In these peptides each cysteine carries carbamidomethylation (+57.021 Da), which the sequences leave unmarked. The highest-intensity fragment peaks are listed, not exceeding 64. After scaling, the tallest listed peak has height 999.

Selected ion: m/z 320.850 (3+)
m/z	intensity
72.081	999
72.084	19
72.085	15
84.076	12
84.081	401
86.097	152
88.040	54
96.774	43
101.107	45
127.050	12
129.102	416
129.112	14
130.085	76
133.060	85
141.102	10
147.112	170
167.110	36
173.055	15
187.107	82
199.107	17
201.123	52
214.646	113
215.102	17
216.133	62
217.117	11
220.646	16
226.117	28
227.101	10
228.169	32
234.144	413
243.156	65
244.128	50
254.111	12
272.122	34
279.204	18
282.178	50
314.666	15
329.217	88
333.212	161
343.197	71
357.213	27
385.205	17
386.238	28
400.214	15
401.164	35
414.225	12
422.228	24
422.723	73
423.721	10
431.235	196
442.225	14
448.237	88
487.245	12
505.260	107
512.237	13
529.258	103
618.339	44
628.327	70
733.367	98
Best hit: VKDLGDVSK (prob. 99%)
Mods: none; Chemical formula: C41H73N11O15; Calculated mass: 959.5288 Da; Explained intensity: 82%; Cleavages seen: 8 of 8; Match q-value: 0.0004; Measured neutral mass: 959.528 Da
Peak assignments: 147.112 y1, 234.144 y2, 333.212 y3, 167.110 y3(2+), 448.237 y4, 505.260 y5, 618.339 y6, 733.367 y7, 431.235 y8(2+), 228.169 b2, 343.197 b3, 628.327 b6, 314.666 b6(2+), 129.102 y1-H2O, 130.085 y1-NH3, 216.133 y2-H2O, 217.117 y2-NH3, 487.245 y5-H2O, 244.128 y5-H2O(2+), 422.228 y8-H2O(2+), 422.723 y8-NH3(2+), 173.055 GD internal, 187.107 VS internal, 215.102 DV internal, 272.122 GDV internal, 357.213 KDL internal, 385.205 LGDV internal, 401.164 DLGD internal, 72.081 imm. V, 84.081 imm. K-NH3, 86.097 imm. L/I, 88.040 imm. D, 101.107 imm. K

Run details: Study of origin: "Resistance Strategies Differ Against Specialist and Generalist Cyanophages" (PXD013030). Peptides were generated by digestion with trypsin. For these measurements the instrument was Q Exactive and fragmentation was done by HCD.